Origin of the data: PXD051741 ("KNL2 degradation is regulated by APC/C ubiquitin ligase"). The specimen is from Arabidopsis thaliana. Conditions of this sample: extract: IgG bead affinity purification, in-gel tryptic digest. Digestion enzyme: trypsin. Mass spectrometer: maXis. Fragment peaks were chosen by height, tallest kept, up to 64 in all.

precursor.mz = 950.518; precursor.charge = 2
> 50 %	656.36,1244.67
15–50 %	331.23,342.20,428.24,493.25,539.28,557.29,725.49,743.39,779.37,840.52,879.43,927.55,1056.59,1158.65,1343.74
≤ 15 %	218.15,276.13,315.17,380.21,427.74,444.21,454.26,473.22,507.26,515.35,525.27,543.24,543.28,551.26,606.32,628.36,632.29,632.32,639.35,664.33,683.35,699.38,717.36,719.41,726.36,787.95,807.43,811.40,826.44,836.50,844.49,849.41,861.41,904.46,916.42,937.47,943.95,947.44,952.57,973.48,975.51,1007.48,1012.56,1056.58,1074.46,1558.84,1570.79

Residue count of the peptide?
Its length is 18 residues.

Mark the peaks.
218.15	y2
331.23	y3
515.35	y5
725.49	y7
840.52	y8
927.55	y9
1056.59	y10
1244.67	y12
1343.74	y13
1558.84	y15
342.20	b3
557.29	b5
656.36	b6
743.39	b7
973.48	b9
539.28	b5-H2O
726.36	b7-NH3
826.44	b8-H2O
315.17	internal-SQV

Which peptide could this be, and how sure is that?
DLISQVSTESDPIALLAK - almost certain

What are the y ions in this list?
y2, y3, y5, y7, y8, y9, y10, y12, y13 and y15.